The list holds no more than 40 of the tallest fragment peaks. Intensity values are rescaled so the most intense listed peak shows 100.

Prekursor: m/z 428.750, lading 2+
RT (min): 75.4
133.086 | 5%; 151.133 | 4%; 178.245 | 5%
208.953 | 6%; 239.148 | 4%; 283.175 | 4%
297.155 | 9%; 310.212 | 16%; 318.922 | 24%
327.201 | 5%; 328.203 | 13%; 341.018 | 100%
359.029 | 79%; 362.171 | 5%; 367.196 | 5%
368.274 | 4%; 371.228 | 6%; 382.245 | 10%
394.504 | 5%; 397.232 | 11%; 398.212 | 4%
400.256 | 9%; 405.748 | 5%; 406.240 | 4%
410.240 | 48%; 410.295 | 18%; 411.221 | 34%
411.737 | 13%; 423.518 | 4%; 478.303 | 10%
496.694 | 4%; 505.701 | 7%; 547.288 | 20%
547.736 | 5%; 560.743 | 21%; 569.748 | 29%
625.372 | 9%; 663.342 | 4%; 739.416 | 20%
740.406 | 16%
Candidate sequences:
* LPVPAFNV (80%)
* other (20%)
Observed mass: 855.485 Da
Annotated peaks: 547.288 y5; 310.212 b3; 478.303 b5; 625.372 b6; 739.416 b7; 362.171 y3-NH3

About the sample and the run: The sample comes from Homo sapiens. There was no protease digestion in this experiment. The fragmentation method was CID.